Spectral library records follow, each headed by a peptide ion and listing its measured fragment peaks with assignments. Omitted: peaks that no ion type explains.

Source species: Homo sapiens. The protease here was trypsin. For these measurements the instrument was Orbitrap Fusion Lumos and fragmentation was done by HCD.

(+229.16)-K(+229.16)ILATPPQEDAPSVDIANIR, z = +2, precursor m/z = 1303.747
175.118	14% y1
230.170	25% whole tag
473.287	11% y4
586.368	54% y5
587.428	54% b1
700.516	40% b2
813.594	36% b3
884.634	56% b4
957.693	19% a5
984.545	16% y9
985.683	80% b5
1055.582	100% y10
1294.721	15% p-18^2
1621.825	47% y15
P(correct): 99%

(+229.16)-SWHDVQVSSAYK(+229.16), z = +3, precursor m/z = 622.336
110.071	3% imm H
136.076	3% imm Y
187.108	3% VS internal
200.139	3% VQ-28 internal
228.134	3% VQ internal
230.170	22% whole tag
317.204	3% b1
320.675	14% b3^2
376.277	20% y1
378.188	100% b4^2
427.723	24% b5^2
482.745	2% b6-18^2
491.752	31% b6^2
503.284	6% b2
539.340	22% y2
541.286	4% b7^2
575.796	2% b8-18^2
610.377	11% y3
612.345	2% a3
640.340	6% b3
697.408	15% y4
755.368	22% b4
766.424	2% y5-18
784.441	38% y5
826.440	2% a5
854.441	11% b5
883.503	16% y6
982.492	4% b6
994.537	3% y7-17
1011.569	4% y7
P(correct): 99%